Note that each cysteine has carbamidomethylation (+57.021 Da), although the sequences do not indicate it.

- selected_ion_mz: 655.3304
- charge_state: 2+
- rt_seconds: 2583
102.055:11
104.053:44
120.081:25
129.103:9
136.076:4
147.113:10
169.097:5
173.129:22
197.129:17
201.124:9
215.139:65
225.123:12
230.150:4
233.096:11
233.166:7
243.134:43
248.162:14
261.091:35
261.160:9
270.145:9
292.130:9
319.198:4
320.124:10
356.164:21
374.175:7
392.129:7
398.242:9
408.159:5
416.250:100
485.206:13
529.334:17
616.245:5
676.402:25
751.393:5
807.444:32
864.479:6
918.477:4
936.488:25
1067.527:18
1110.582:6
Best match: ELMEMFLPATK
Reliability: confident
Mods: none
Elemental formula: C59H96N12O17S2
Monoisotopic mass: 1308.6458 Da
Precursor error: +0.4 ppm
Matched intensity: 87%
Protein match: AP-1 complex subunit gamma-1 (AP1G1, O43747)
Measured neutral mass: 1308.646 Da
Residues whose order the peaks leave open: E1-L2
Annotation: 416.25 y(4), 215.14 a(2), 104.05 Imm-M, 243.13 b(2), 261.09 int(ME), 807.44 y(7), 676.40 y(6), 120.08 Imm-F, 936.49 y(8), 356.16 b(3)-H2O, 1067.53 y(9), 529.33 y(5), 248.16 y(2), 485.21 b(4)-H2O, 225.12 b(2)-H2O, 233.10 int(ME-CO), 102.06 a(1), 147.11 y(1), 129.10 y(1)-H2O, 261.16 int(FL), 270.15 int(PAT), 398.24 y(4)-H2O, 392.13 int(MEM), 233.17 int(FL-CO), 374.18 b(3), 169.10 int(PA), 616.25 b(5)-H2O, 408.16 int(EMF), 319.20 y(3), 230.15 y(2)-H2O, 918.48 y(8)-H2O

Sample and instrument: Derived from Homo sapiens. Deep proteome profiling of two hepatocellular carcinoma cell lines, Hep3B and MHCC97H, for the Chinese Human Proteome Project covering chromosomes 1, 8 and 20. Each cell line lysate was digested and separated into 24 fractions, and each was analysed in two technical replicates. MS/MS fragmentation: HCD.